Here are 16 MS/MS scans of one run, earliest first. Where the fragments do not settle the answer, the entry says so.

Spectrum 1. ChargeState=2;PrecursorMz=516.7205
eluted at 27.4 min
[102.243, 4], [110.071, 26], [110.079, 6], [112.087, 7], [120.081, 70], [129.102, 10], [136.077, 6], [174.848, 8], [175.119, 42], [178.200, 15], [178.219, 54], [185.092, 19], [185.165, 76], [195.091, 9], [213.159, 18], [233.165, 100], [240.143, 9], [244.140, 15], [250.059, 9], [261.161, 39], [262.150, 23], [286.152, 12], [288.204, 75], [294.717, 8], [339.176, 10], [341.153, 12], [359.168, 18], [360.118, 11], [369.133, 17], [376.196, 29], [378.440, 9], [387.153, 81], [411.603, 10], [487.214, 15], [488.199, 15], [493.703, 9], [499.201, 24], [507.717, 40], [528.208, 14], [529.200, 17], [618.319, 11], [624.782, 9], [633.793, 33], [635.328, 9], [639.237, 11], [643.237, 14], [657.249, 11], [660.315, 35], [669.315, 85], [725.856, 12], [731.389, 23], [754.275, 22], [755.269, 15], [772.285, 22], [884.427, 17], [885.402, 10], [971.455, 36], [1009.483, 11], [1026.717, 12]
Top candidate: FLENENSR with an aluminium ion in place of three protons (+23.958 Da) (unlocalised)
Posterior probability: 0.90
Competing matches: none found
Fragment ions: 112.087 is imm. R-17 | 120.081 is imm. F | 175.119 is y1 | 233.165 is a2 | 244.140 is y2-18 | 261.161 is b2 | 262.150 is y2 | 359.168 is y3-17 | 376.196 is y3 | 487.214 is b4-17 | 507.717 is precursor-18^2+ | 529.200 is y4 | 639.237 is b5-18 | 643.237 is y5 | 657.249 is b5 | 754.275 is b6-17 | 755.269 is y6-17 | 772.285 is y6

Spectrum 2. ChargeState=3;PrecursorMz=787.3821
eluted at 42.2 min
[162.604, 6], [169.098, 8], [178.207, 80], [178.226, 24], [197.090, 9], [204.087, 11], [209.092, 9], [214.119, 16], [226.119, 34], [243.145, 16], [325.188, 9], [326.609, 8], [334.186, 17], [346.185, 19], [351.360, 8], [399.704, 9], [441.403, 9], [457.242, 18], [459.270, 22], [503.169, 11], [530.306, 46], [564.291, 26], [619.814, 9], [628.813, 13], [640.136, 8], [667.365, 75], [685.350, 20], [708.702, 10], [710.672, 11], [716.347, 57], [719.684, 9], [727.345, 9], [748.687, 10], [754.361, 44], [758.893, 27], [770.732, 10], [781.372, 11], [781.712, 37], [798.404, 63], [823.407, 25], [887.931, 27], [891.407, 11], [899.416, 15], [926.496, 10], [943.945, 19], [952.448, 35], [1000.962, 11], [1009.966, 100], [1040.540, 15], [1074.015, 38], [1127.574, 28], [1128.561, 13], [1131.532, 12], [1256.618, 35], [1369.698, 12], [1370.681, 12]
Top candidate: not identified

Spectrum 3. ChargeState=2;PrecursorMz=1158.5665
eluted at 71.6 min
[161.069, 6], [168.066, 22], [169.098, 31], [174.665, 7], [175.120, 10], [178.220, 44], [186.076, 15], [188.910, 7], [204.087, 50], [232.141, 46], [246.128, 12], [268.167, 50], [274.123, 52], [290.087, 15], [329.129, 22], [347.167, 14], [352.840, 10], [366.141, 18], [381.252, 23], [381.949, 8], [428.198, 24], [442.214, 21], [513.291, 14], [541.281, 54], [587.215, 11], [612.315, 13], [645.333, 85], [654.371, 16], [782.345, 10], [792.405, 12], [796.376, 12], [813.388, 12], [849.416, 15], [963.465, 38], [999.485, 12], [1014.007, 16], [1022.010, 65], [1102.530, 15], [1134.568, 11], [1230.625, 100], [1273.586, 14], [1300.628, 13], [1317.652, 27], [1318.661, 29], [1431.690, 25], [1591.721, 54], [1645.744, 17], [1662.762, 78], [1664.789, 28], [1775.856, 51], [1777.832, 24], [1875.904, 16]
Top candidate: IC(cam)PAVIAC(cam)NSPGINGFP(ox)GKDGR
Posterior probability: 0.70
Competing matches: none found
Fragment ions: 169.098 is internal-PA | 175.120 is y1 | 232.141 is y2 | 246.128 is a2 | 268.167 is internal-PAV | 274.123 is b2 | 329.129 is internal-C(cam)PA | 347.167 is y3 | 381.252 is internal-PAVI | 428.198 is internal-C(cam)PAV | 442.214 is b4 | 541.281 is b5 | 612.315 is internal-PAVIAC(cam) | 645.333 is y6 | 654.371 is b6 | 792.405 is y7 | 796.376 is y15^2+ | 849.416 is y8 | 963.465 is y9 | 999.485 is b9 | 1022.010 is y20^2+ | 1230.625 is y12 | 1300.628 is y13-17 | 1317.652 is y13 | 1318.661 is y13 isotope | 1431.690 is y14 | 1591.721 is y15 | 1645.744 is y16-17 | 1662.762 is y16 | 1775.856 is y17

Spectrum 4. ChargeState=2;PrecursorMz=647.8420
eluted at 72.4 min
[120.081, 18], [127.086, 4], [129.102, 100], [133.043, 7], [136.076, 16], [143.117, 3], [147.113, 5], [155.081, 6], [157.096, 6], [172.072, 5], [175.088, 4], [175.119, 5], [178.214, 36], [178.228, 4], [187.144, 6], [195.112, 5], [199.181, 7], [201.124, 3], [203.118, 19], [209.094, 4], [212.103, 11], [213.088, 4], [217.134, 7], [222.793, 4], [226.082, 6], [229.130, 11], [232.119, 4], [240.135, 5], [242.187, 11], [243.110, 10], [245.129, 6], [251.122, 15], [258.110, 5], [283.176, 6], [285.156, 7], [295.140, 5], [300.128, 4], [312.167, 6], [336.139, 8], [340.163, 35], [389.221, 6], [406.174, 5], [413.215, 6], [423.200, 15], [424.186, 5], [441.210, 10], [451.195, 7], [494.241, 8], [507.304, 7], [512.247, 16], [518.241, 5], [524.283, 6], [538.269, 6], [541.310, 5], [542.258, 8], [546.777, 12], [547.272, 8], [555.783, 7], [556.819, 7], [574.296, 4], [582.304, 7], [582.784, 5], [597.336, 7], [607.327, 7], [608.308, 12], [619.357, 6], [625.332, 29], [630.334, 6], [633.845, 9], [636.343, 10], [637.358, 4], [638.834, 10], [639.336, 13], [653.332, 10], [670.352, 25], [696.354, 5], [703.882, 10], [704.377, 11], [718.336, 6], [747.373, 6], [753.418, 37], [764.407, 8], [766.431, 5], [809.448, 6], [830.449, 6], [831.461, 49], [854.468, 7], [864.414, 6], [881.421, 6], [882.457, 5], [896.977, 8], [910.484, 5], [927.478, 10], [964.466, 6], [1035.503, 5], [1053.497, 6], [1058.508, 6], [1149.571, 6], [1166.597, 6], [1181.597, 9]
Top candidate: unassigned

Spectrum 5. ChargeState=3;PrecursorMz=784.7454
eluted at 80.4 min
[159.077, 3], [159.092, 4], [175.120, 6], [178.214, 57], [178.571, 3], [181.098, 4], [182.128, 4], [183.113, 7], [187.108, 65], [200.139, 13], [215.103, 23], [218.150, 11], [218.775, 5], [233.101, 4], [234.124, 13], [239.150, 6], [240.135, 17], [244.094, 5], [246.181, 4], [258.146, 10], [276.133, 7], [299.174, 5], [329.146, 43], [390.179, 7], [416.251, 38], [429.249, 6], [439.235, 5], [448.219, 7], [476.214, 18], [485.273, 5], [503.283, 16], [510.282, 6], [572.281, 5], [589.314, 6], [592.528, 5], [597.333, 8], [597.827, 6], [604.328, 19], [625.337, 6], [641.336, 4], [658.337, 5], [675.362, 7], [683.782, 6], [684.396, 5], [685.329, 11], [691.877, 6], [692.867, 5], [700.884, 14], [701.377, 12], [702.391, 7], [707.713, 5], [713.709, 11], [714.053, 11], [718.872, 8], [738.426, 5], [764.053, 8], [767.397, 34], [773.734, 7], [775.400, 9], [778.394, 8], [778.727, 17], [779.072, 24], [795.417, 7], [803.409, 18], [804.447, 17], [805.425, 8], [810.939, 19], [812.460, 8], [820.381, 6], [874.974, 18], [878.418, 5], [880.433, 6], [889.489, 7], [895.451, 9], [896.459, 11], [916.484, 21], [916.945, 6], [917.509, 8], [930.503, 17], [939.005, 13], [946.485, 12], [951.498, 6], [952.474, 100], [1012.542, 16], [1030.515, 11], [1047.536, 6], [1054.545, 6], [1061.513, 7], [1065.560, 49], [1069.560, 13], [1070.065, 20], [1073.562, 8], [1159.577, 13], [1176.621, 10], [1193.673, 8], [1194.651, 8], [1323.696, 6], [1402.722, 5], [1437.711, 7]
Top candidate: N(deam)VNFQKAINEKLGQYTSPTAK
Posterior probability: 0.98
Competing matches: none found
Bond coverage: 17 of 20 | Order not fixed by the main ion series: N1-V2, P18-T19, A20-K21
Fragment ions: 187.108 is a2 | 200.139 is y2-18 | 215.103 is b2 | 218.150 is y2 | 240.135 is internal-EK-18 | 244.094 is internal-NE | 258.146 is internal-EK | 276.133 is internal-FQ | 299.174 is internal-AIN | 329.146 is b3 | 390.179 is internal-NFQ | 416.251 is y4 | 448.219 is a4 | 476.214 is b4 | 485.273 is y5-18 | 503.283 is y5 | 597.333 is y11^2+ | 604.328 is y6 | 675.362 is y18^3+ | 691.877 is b12-18^2+ | 700.884 is b12^2+ | 718.872 is y13^2+ | 767.397 is y7 | 775.400 is y14^2+ | 778.727 is precursor-18^3+ | 779.072 is precursor-17^3+ | 803.409 is b7 | 810.939 is y15^2+ | 874.974 is y16^2+ | 878.418 is y8-17 | 895.451 is y8 | 916.484 is b8 | 916.945 is b16-17^2+ | 930.503 is y17-17^2+ | 939.005 is y17^2+ | 952.474 is y9 | 1012.542 is y18^2+ | 1030.515 is b9 | 1047.536 is y10-18 | 1065.560 is y10 | 1069.560 is y19^2+ | 1070.065 is y19^2+ isotope | 1159.577 is b10 | 1176.621 is y11-17 | 1193.673 is y11

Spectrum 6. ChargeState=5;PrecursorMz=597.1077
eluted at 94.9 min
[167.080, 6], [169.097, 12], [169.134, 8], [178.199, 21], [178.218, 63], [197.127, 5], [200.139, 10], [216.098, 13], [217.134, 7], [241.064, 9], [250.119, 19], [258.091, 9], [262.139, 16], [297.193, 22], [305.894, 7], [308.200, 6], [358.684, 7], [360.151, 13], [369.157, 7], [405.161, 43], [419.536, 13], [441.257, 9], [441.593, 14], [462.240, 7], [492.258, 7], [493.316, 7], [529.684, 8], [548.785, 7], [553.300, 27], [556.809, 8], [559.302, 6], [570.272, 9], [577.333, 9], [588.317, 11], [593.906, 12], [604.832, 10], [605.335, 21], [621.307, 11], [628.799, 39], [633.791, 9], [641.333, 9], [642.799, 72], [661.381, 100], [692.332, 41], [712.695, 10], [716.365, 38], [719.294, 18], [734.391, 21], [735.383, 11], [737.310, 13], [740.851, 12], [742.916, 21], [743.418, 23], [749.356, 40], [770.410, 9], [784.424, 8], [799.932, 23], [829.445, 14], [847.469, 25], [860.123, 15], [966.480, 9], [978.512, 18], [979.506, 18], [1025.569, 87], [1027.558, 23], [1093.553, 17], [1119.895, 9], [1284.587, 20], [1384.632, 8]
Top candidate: C(cam)PFPLRPDN(-nh3)GFVNYPAKPVLYYKDK
Posterior probability: 0.65
Competing matches: none found
Fragment ions: 169.097 is internal-PA | 200.139 is internal-AK | 258.091 is b2 | 262.139 is y2 | 297.193 is internal-PAK | 358.684 is y5^2+ | 405.161 is b3 | 441.257 is y11^3+ | 441.593 is y11^3+ isotope | 493.316 is internal-PAKPV | 553.300 is y4 | 577.333 is y9^2+ | 633.791 is b11-18^2+ | 642.799 is b11^2+ | 661.381 is y11^2+ | 692.332 is b12^2+ | 716.365 is y5 | 734.391 is y12-17^2+ | 740.851 is b13-17^2+ | 742.916 is y12^2+ | 743.418 is y12^2+ isotope | 749.356 is b13^2+ | 799.932 is y13^2+ | 829.445 is y6 | 1025.569 is y8 | 1284.587 is b11

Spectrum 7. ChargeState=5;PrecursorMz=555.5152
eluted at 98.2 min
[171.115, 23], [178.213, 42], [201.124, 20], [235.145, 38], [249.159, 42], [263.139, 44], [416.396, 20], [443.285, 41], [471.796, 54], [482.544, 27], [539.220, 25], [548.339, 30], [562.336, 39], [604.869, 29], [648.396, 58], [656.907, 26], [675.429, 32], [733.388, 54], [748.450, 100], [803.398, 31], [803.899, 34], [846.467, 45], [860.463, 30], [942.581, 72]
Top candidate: IYHSHIDAPKDIASGLIGPLIIC(cam)K(me)K
Posterior probability: 0.35
Competing matches: none found
Fragment ions: 171.115 is internal-GL | 249.159 is a2 | 443.285 is y7^2+ | 471.796 is y8^2+ | 562.336 is y4 | 604.869 is y11-17^2+ | 648.396 is y12-17^2+ | 656.907 is y12^2+ | 675.429 is y5 | 733.388 is b6-18 | 803.398 is b15^2+ | 803.899 is b15^2+ isotope | 942.581 is y8

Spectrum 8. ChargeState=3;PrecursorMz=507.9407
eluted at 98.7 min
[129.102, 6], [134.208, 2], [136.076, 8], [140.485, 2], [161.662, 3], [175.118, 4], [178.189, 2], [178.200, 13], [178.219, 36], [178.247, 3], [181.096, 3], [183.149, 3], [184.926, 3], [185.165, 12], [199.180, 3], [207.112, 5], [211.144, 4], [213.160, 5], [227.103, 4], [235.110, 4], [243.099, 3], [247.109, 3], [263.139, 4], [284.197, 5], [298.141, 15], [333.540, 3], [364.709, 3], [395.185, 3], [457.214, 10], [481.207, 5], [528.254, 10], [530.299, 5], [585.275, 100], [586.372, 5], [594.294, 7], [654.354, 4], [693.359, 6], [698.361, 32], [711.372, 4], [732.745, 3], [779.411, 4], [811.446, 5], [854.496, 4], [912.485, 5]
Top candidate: LVAYYTLIGAN(-nh3)GQR
Posterior probability: 0.40
Competing matches: LVAYYTLIGANGQ(-nh3)R (prob. 0.30)
Fragment ions (best match): 136.076 is imm. Y | 175.118 is y1 | 185.165 is a2 | 207.112 is internal-AY-28 | 213.160 is b2 | 235.110 is internal-AY | 284.197 is b3 | 457.214 is y4 | 528.254 is y5 | 585.275 is y6 | 693.359 is b6-18 | 698.361 is y7 | 711.372 is b6 | 811.446 is y8 | 912.485 is y9

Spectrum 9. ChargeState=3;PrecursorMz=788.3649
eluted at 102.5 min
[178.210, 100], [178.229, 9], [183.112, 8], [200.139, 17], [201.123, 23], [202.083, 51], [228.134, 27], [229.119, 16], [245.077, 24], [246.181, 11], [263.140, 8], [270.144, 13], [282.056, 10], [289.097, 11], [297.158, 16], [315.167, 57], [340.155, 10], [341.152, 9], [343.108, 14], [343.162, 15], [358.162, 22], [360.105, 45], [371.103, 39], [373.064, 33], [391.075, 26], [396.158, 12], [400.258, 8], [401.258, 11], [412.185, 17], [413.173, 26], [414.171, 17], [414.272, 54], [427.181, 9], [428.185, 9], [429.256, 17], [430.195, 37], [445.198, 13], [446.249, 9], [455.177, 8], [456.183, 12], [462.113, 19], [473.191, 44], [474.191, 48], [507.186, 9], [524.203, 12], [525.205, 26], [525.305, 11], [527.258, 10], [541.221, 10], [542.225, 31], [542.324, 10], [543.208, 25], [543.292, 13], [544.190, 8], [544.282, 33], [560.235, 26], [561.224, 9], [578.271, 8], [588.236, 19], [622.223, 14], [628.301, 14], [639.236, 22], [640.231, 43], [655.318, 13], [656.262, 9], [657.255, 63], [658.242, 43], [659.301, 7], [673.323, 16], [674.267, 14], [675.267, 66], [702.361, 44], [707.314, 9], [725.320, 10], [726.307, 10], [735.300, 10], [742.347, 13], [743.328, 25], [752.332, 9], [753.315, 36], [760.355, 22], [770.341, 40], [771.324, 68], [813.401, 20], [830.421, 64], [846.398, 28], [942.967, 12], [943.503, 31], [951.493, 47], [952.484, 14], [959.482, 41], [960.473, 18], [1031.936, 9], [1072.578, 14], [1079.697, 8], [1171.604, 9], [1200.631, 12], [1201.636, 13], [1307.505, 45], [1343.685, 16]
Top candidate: C(pyrocam)SC(cam)APGYKLGDDLLQC(cam)QPAVK
Posterior probability: 0.75
Competing matches: none found
Fragment ions: 246.181 is y2 | 297.158 is internal-QPA | 373.064 is b3-18 | 391.075 is b3 | 414.272 is y4 | 462.113 is b4 | 525.305 is y5-17 | 702.361 is y6 | 813.401 is y7-17 | 830.421 is y7 | 943.503 is y8 | 951.493 is y17^2+ | 1171.604 is y10 | 1307.505 is b12

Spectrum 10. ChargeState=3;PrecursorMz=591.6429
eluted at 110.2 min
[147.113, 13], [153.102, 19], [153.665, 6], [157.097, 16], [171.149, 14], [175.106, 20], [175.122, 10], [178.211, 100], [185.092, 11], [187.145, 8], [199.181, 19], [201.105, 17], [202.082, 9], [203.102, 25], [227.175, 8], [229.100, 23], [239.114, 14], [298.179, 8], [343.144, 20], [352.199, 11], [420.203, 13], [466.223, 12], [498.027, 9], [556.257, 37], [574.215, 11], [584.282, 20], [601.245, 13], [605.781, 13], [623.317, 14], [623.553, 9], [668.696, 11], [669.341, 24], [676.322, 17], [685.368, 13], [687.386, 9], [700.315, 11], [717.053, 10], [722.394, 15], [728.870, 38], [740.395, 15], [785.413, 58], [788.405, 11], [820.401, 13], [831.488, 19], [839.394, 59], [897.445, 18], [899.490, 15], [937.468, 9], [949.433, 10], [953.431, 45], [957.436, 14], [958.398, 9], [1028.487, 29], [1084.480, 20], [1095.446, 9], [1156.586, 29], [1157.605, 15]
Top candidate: TTISNVKMDILSYMR with an M+1 precursor
Posterior probability: 0.99
Competing matches: none found
Bond coverage: 8 of 14 | Order not fixed by the main ion series: S4-V6, D9-I10, S12-M14
Fragment ions: 175.106 is a2 | 175.122 is y1 | 185.092 is b2-18 | 203.102 is b2 | 298.179 is b3-18 | 556.257 is y4 | 669.341 is y5 | 728.870 is y12^2+ | 785.413 is y13^2+ | 897.445 is y7 | 1028.487 is y8 | 1156.586 is y9

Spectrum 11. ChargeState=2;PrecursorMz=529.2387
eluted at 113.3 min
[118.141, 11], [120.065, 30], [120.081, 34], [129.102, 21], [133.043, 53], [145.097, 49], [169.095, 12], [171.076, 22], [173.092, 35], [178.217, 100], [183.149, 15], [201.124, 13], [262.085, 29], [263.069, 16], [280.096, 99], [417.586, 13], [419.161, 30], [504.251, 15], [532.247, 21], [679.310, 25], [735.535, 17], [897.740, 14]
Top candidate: TAMDIFVC(cam)T
Posterior probability: 0.99
Competing matches: none found
Bond coverage: 6 of 8 | Specificity: one end was not made by the enzyme | Order not fixed by the main ion series: T1-A2, M3-D4
Fragment ions: 120.065 is y1 | 120.081 is imm. F | 133.043 is imm. C(cam) | 145.097 is a2 | 173.092 is b2 | 262.085 is y2-18 | 280.096 is y2 | 419.161 is b4 | 504.251 is a5 | 532.247 is b5 | 679.310 is b6

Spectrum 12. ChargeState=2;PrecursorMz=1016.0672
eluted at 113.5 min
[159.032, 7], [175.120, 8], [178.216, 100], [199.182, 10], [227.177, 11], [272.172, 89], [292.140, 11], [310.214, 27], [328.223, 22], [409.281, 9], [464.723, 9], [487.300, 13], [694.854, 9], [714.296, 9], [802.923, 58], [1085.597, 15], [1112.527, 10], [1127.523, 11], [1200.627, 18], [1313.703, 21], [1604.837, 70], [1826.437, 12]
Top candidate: ILTVPGHLDEIQLDIQAR
Posterior probability: 0.90
Competing matches: none found
Bond coverage: 8 of 17 | Specificity: one end was not made by the enzyme | Order not fixed by the main ion series: P5-H7, E10-D14, I15-A17
Fragment ions: 175.120 is y1 | 199.182 is a2 | 227.177 is b2 | 292.140 is internal-PGH | 310.214 is b3-18 | 328.223 is b3 | 409.281 is b4-18 | 487.300 is y4 | 802.923 is y14^2+ | 1085.597 is y9 | 1200.627 is y10 | 1313.703 is y11 | 1604.837 is y14

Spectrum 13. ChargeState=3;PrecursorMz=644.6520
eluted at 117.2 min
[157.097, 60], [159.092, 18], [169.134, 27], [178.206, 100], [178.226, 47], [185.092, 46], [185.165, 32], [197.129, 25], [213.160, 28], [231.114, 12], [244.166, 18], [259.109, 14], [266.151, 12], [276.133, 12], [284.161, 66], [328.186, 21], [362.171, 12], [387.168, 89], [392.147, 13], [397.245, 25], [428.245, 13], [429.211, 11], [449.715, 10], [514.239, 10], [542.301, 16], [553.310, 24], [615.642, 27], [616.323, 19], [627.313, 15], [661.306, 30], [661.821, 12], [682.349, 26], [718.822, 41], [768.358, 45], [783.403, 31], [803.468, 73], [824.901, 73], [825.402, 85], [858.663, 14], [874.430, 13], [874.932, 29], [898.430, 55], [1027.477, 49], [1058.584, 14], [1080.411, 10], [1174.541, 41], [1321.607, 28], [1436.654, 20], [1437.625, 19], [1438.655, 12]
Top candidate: SPVLVDFFEDTESYRK
Posterior probability: 0.99
Competing matches: none found
Bond coverage: 12 of 15 | Specificity: one end was not made by the enzyme | Order not fixed by the main ion series: S13-K16
Fragment ions: 157.097 is a2 | 169.134 is internal-PV-28 | 185.092 is b2 | 185.165 is internal-VL-28 | 197.129 is internal-PV | 213.160 is internal-VL | 266.151 is b3-18 | 284.161 is b3 | 328.186 is internal-LVD | 362.171 is internal-VDF | 392.147 is internal-FED | 397.245 is b4 | 449.715 is y7^2+ | 514.239 is y8^2+ | 553.310 is y4 | 615.642 is y15^3+ | 661.306 is y10^2+ | 682.349 is y5 | 718.822 is y11^2+ | 768.358 is y12^2+ | 783.403 is y6 | 824.901 is y13^2+ | 825.402 is y13^2+ isotope | 874.430 is y14^2+ | 898.430 is y7 | 1027.477 is y8 | 1174.541 is y9 | 1321.607 is y10 | 1436.654 is y11

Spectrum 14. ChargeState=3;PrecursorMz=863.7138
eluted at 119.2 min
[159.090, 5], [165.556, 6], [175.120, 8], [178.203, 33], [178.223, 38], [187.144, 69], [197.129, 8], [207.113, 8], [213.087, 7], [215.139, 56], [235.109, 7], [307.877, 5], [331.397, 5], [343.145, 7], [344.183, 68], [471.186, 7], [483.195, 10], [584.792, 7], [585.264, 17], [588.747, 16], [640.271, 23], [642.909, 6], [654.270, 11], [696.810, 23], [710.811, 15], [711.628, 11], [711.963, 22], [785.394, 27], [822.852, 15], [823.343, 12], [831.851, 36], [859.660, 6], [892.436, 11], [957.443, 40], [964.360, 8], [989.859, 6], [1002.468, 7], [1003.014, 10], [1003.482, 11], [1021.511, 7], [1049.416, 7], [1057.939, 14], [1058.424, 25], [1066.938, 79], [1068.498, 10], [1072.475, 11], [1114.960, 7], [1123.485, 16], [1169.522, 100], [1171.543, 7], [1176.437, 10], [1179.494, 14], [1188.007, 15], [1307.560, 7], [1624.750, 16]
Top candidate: TLEIPGNSDPNMIPDGDFNSYVR with a calcium ion in place of two protons (+37.947 Da); the site is not settled
Posterior probability: 0.40
Competing matches: none found
Fragment ions: 175.120 is y1 | 187.144 is a2 | 197.129 is b2-18 | 213.087 is internal-PD | 215.139 is b2 | 343.145 is internal-PNM | 344.183 is b3 | 585.264 is y10^2+ | 785.394 is y6 | 957.443 is y8 | 1057.939 is y19-18^2+ | 1058.424 is y19-17^2+ | 1066.938 is y19^2+ | 1072.475 is y9 | 1114.960 is y20-17^2+ | 1123.485 is y20^2+ | 1169.522 is y10 | 1179.494 is y21-17^2+ | 1188.007 is y21^2+ | 1624.750 is y14

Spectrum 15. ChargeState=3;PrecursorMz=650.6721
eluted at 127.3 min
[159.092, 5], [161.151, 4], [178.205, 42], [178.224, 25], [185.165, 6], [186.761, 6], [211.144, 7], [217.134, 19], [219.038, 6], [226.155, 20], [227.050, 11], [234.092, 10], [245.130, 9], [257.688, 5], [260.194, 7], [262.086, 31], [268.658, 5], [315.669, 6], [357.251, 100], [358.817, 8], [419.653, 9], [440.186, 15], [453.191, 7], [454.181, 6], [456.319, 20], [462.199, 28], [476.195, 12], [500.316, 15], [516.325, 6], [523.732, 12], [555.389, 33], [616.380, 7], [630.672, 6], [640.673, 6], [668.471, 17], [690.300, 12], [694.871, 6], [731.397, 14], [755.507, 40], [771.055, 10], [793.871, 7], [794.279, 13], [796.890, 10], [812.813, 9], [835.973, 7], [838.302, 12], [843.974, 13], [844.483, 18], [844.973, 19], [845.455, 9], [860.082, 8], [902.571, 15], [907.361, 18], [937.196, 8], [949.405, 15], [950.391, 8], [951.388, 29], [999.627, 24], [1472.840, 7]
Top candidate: TC(cam)PKPDDLPFSIVVPLK + an aluminium ion in place of three protons (+23.958 Da) (site open)
Posterior probability: 0.90
Competing matches: none found
Fragment ions: 211.144 is internal-LP | 217.134 is internal-PF-28 | 226.155 is internal-PK | 234.092 is a2 | 245.130 is internal-PF | 260.194 is y2 | 262.086 is b2 | 357.251 is y3 | 419.653 is b7^2+ | 456.319 is y4 | 476.195 is b8^2+ | 500.316 is y9^2+ | 555.389 is y5 | 668.471 is y6 | 755.507 is y7 | 838.302 is b7 | 844.973 is y15^2+ | 902.571 is y8 | 951.388 is b8 | 999.627 is y9

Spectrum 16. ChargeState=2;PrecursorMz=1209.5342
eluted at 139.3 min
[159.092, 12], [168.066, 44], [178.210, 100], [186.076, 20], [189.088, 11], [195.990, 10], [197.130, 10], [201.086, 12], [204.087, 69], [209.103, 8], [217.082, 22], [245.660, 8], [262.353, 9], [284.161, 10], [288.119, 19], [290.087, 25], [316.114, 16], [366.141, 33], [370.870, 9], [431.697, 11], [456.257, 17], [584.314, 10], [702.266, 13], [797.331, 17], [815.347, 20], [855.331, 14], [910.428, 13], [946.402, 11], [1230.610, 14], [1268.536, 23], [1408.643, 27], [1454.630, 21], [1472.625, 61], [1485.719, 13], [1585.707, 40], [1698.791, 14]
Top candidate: SEAEDTSLLGFM(ox)QDYMQHATK
Posterior probability: 0.45
Competing matches: SEAEDTSLLGFMQDYM(ox)QHATK (prob. 0.45)
Fragment ions (best match): 189.088 is a2 | 217.082 is b2 | 288.119 is b3 | 316.114 is internal-AED | 456.257 is y4 | 584.314 is y5 | 815.347 is b8-18 | 1268.536 is y10 | 1472.625 is y12 | 1585.707 is y13 | 1698.791 is y14

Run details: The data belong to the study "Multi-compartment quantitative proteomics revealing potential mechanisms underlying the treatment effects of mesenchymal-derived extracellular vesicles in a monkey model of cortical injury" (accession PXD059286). Taxon: Macaca mulatta. High Select depletion of abundant plasma proteins, detergent-cocktail extraction, precipitation and on-pellet trypsin digestion (SEPOD); nano-LC on 65 cm CSH C18 column, 180 min gradient, Orbitrap Fusion Lumos DDA, 240k MS1, HCD MS2 in Orbitrap. Conditions of this sample: material: depleted plasma; health: cortical injury of primary motor cortex; time: 14 days after injury (before second infusion). The digestion used trypsin. The measurements used Orbitrap Fusion Lumos as the mass spectrometer and HCD for fragmentation.